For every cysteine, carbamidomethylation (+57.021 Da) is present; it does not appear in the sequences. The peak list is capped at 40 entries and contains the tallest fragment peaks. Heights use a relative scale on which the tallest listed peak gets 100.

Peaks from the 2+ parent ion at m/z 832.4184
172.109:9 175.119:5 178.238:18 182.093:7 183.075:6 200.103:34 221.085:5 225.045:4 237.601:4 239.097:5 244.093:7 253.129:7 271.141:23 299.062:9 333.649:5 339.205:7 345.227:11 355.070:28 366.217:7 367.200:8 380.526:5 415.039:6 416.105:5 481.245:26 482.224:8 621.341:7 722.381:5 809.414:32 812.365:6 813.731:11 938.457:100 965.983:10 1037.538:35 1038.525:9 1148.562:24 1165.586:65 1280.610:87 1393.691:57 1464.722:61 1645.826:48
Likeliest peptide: QAALDQVESTFEGLR
Chance of being right: 0.99
Molecular formula: C71H114N20O26; Explained intensity: 77%; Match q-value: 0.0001; Source protein: Structural maintenance of chromosomes protein (LOC113492451, A0A7E5VBM4); Species: Trichoplusia ni; Order not fixed by the main ion series: Q1-A2, F11-E12, G13-L14
Identified fragments: {"y1": 175.12, "y3": 345.23, "y5": 621.34, "y6": 722.38, "y7": 809.41, "y8": 938.46, "y9": 1037.54, "y10": 1165.59, "y11": 1280.61, "y12": 1393.69, "y13": 1464.72, "b2": 200.10, "b3": 271.14, "y10-NH3": 1148.56, "b2-H2O": 182.09, "b2-NH3": 183.08, "b3-H2O": 253.13, "b4-H2O": 366.22, "b4-NH3": 367.20, "b5-H2O": 481.25, "b5-NH3": 482.22, "a2": 172.11, "internal-DQ": 244.09}

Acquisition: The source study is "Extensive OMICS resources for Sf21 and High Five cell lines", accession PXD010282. Species in the dataset: Spodoptera frugiperda and Trichoplusia ni. Recorded for this sample: strain: High Five; material: cells; extract: tryptic peptides, high pH reversed-phase prefractionated; method: MaxQuant Andromeda peak list, HCD FTMS. The proteins had been digested by trypsin. Where isotope peaks gave a fragment's charge, it was converted to its singly charged m/z.